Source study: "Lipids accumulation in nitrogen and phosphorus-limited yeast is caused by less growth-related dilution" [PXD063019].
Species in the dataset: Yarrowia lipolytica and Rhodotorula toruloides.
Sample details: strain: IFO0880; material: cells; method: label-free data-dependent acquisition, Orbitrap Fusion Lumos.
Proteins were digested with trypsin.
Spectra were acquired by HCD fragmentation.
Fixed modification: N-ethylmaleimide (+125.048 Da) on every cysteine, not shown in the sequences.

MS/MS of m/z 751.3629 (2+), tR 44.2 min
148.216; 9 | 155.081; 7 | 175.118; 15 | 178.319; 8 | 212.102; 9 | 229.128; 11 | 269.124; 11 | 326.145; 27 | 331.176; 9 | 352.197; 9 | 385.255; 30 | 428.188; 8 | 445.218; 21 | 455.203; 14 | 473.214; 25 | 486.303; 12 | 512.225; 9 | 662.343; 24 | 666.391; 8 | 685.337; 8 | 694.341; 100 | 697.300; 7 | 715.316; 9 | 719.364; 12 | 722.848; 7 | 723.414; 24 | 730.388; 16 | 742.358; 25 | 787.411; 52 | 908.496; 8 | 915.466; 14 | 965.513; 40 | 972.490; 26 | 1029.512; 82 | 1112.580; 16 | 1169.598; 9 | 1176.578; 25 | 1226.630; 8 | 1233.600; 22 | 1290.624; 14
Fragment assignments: [(175.118, "y1"), (385.255, "y3"), (486.303, "y4"), (730.388, "y6"), (787.411, "y7"), (915.466, "y8"), (972.490, "y9"), (1029.512, "y10"), (1176.578, "y11"), (1233.600, "y12"), (1290.624, "y13"), (694.341, "y14²⁺"), (722.848, "y15²⁺"), (212.102, "b3"), (269.124, "b4"), (326.145, "b5"), (473.214, "b6"), (715.316, "b9"), (666.391, "y6-CH4SO"), (723.414, "y7-CH4SO"), (908.496, "y9-CH4SO"), (965.513, "y10-CH4SO"), (1112.580, "y11-CH4SO"), (1169.598, "y12-CH4SO"), (1226.630, "y13-CH4SO"), (662.343, "y14-CH4SO²⁺"), (685.337, "y14-H2O²⁺"), (455.203, "b6-H2O"), (512.225, "b7-H2O"), (697.300, "b9-H2O"), (445.218, "a6"), (719.364, "p-CH4SO²⁺"), (742.358, "p-H2O²⁺"), (155.081, "int GP")]
Ranked matches:
1. GGPGGFGGQGPM(ox)TPLR, 0.99
Modifications: oxidation on M12
Molecular formula: C64H100N20O20S
Precursor mass error: -2.1 ppm
Bonds covered: 13 of 15
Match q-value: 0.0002
Stretches of unproven order: P11-M12, P14-L15